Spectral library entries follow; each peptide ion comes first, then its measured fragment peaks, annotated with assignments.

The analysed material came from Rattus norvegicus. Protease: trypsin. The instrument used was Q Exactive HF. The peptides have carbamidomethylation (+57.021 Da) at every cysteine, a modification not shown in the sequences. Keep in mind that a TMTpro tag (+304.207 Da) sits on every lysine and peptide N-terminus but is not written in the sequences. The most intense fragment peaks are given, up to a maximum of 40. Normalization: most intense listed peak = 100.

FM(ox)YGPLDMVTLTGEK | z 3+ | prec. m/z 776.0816
mz 110.071 abund 7
mz 120.081 abund 10 imm(F)
mz 136.076 abund 11 imm(Y)
mz 183.149 abund 6
mz 187.144 abund 8
mz 226.119 abund 6
mz 230.170 abund 9
mz 305.215 abund 11 intact tag
mz 323.225 abund 5
mz 326.171 abund 29 int PLD
mz 383.193 abund 14 int GPLD
mz 418.299 abund 6
mz 451.320 abund 35 y1
mz 452.283 abund 8 b1
mz 546.256 abund 7
mz 580.363 abund 13 y2
mz 599.318 abund 28 b2
mz 604.363 abund 6
mz 637.384 abund 46 y3
mz 738.432 abund 42 y4
mz 755.406 abund 9 b4-64
mz 762.382 abund 33 b3
mz 781.442 abund 5
mz 819.403 abund 100 b4
mz 851.516 abund 9 y5
mz 916.456 abund 13 b5
mz 934.554 abund 5 y6-18
mz 952.564 abund 15 y6
mz 1001.545 abund 9 a6
mz 1029.538 abund 18 b6
mz 1080.569 abund 17 b7-64
mz 1083.576 abund 6
mz 1144.567 abund 54 b7
mz 1275.607 abund 16 b8
mz 2003.913 abund 8
mz 2101.089 abund 11
mz 2105.102 abund 13
mz 2165.054 abund 38
mz 2261.224 abund 15
mz 2325.190 abund 23
Match probability: 99%

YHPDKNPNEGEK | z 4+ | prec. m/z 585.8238
mz 110.071 abund 37 imm(H)
mz 212.103 abund 11 int NP
mz 305.214 abund 20 intact tag
mz 388.288 abund 19
mz 440.283 abund 13 a1
mz 451.320 abund 37 y1
mz 468.278 abund 65 b1
mz 577.342 abund 30 a2
mz 580.362 abund 14 y2
mz 605.337 abund 99 b2
mz 637.384 abund 59 y3
mz 645.389 abund 12 int PDK
mz 731.438 abund 11
mz 748.416 abund 16 y4-18
mz 759.432 abund 40 int PDKN
mz 766.427 abund 34 y4
mz 817.416 abund 21 b4
mz 880.469 abund 18 y5
mz 977.522 abund 43 y6
mz 1203.625 abund 17
mz 1206.635 abund 11
mz 1249.719 abund 21 b5
mz 1335.766 abund 28 a6
mz 1363.760 abund 100 b6
mz 1460.814 abund 13 b7
mz 1574.854 abund 20 b8
mz 1594.920 abund 13
mz 1703.898 abund 13 b9
mz 1718.921 abund 12 y10-17
mz 1735.947 abund 16 y10
mz 1755.054 abund 10
mz 2001.977 abund 10
mz 2018.998 abund 19
mz 2028.023 abund 15
mz 2162.116 abund 14
mz 2165.124 abund 18
mz 2180.139 abund 39
mz 2185.149 abund 15
mz 2323.250 abund 18
mz 2340.272 abund 17 precursor
Match probability: 99%

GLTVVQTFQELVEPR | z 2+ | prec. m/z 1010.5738
mz 175.119 abund 3 y1
mz 230.170 abund 3
mz 255.145 abund 3 y2-17
mz 272.172 abund 22 y2
mz 362.236 abund 6 b1
mz 447.325 abund 3 a2
mz 475.320 abund 6 b2
mz 576.367 abund 8 b3
mz 613.367 abund 6 y5
mz 647.441 abund 2 a4
mz 657.426 abund 2 b4-18
mz 675.436 abund 10 b4
mz 774.504 abund 10 b5
mz 870.468 abund 2 y7
mz 902.562 abund 6 b6
mz 985.599 abund 3 b7-18
mz 1003.612 abund 4 b7
mz 1017.536 abund 3 y8
mz 1118.584 abund 6 y9
mz 1132.669 abund 3 b8-18
mz 1246.642 abund 9 y10
mz 1345.711 abund 12 y11
mz 1407.780 abund 6 b10
mz 1444.779 abund 6 y12
mz 1520.864 abund 3 b11
mz 1545.827 abund 8 y13
mz 1588.840 abund 2
mz 1658.911 abund 3 y14
mz 1715.932 abund 3
mz 1748.975 abund 3 b13
mz 1790.978 abund 4
mz 1818.991 abund 2
mz 1842.984 abund 5
mz 1845.993 abund 4
mz 1860.004 abund 35
mz 1863.014 abund 51
mz 1889.003 abund 5
mz 1976.113 abund 3
mz 2002.129 abund 4
mz 2020.139 abund 100 precursor
Match probability: 99%